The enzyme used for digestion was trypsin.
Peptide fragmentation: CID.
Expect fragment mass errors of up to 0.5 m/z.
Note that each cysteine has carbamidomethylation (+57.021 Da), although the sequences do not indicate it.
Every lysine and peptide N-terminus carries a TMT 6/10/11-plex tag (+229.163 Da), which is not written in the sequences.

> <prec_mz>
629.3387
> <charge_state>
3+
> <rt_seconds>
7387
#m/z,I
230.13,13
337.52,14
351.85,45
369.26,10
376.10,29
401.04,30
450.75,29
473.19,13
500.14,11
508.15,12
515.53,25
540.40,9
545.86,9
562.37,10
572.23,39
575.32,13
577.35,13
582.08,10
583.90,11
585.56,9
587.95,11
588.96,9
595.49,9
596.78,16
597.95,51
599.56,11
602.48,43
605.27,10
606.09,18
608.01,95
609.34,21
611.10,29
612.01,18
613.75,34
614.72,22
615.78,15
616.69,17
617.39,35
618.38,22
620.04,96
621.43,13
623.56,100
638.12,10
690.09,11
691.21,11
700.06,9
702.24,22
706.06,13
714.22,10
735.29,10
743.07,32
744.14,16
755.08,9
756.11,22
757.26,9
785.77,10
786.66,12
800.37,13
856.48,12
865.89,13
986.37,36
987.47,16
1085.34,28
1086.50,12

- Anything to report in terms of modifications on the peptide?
  Yes, it has oxidation on M1.

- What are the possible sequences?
  M(ox)TSHVVNEIDNILR - 0.99

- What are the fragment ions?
  b(4)++	351.85
y(3)	401.04
b(6)++	450.75
b(8)++	572.23
p-H2O+++	623.56
b(4)	702.24
y(6) or b(11)++	743.07
b(13)++	856.48
y(8)	986.37
y(8) 13C	987.47
y(9)	1085.34
y(9) 13C	1086.50

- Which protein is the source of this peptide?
  Voltage-gated potassium channel subunit beta-1 (KCNAB1, Q14722, Homo sapiens), residues 395 to 408; it is shared, with other genes numbering 1.

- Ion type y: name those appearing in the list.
  y3, y8 and y9.